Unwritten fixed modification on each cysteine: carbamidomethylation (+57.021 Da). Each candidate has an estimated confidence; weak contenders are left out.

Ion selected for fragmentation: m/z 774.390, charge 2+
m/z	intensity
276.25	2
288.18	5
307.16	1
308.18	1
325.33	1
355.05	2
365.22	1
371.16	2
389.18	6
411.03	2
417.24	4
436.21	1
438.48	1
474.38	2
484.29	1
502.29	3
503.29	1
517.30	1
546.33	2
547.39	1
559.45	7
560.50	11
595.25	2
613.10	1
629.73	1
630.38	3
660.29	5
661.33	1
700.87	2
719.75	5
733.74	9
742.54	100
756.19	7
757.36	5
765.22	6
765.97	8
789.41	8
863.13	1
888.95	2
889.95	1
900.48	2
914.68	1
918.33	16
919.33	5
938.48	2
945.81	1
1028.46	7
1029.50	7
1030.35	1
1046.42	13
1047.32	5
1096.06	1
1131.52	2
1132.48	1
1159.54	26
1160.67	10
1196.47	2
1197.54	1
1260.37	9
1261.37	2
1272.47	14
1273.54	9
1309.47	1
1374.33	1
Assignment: M[Oxidation]KLLQEENEELR
Posterior probability: 99%
Could also be: nothing close
PTMs: oxidation on M1 | Calculated monoisotopic mass: 1546.7661 Da | Explained intensity: 46% | Order taken from the database: M1-K2, N8-E9, L11-R12
Marked peaks: [(288.18, "y2 +LR"), (417.24, "y3 +E"), (660.29, "y5 +NE"), (789.41, "y6 +E"), (918.33, "y7 +E"), (1046.42, "y8 +Q"), (1159.54, "y9 +L"), (1272.47, "y10 +L"), (276.25, "b2 +M[Oxidation]K"), (389.18, "b3 +L"), (502.29, "b4 +L"), (630.38, "b5 +Q"), (1131.52, "b9"), (1260.37, "b10 +E"), (1028.46, "y8-H2O"), (1029.50, "y8-NH3"), (503.29, "b4 isotope"), (661.33, "y5 isotope"), (919.33, "y7 isotope"), (1030.35, "y8-NH3 isotope"), (1047.32, "y8 isotope"), (1132.48, "b9 isotope"), (1160.67, "y9 isotope"), (1261.37, "b10 isotope"), (1273.54, "y10 isotope")]

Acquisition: Organism of origin: Homo sapiens. Experimental condition: strain: MCF-7; material: cells; extract: immunoprecipitate, in-gel trypsin digest. The proteins were cleaved with trypsin. Fragment m/z values are accurate only to about 0.5.